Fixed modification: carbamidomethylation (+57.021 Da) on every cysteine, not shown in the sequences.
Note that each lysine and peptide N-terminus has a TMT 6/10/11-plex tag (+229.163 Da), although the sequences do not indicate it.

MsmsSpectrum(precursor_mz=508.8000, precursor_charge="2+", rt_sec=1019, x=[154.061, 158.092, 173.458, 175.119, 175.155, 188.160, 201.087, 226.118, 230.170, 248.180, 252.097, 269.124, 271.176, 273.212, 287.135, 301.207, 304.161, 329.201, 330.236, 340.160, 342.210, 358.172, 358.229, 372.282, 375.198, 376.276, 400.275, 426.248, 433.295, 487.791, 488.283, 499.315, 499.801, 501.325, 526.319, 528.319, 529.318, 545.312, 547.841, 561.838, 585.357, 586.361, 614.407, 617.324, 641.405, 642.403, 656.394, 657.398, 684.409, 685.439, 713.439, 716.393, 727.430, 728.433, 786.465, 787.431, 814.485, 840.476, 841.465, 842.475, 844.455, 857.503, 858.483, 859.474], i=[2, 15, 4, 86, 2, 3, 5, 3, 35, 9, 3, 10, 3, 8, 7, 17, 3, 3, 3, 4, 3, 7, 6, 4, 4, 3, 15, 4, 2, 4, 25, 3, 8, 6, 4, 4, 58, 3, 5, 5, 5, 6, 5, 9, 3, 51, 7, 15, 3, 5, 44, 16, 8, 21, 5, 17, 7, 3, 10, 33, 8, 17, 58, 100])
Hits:
1. AVELAER [very likely, 95%]
Modified residues: only the fixed ones; Calculated monoisotopic mass: 1015.5865 Da; Explained intensity: 54%; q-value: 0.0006
Annotation: y1-NH3 (158.092), y1 (175.119), internal-AE (201.087), tag ion (230.170), a1 (273.212), y2-NH3 (287.135), b1 (301.207), y2 (304.161), y3-NH3 (358.172), a2 (372.282), y3 (375.198), b2 (400.275), y4 (488.283), a3 (501.325), b3 (529.318), a4 (614.407), y5 (617.324), b4 (642.403), a5 (685.439), b5 (713.439), y6 (716.393), a6 (814.485), b6 (842.475)

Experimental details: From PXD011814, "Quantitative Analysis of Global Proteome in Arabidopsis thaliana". The sample originates from Arabidopsis thaliana. Conditions of this sample: material: seedling. Protein digestion was performed with trypsin. Fragmentation was carried out by HCD, with Q Exactive as the instrument.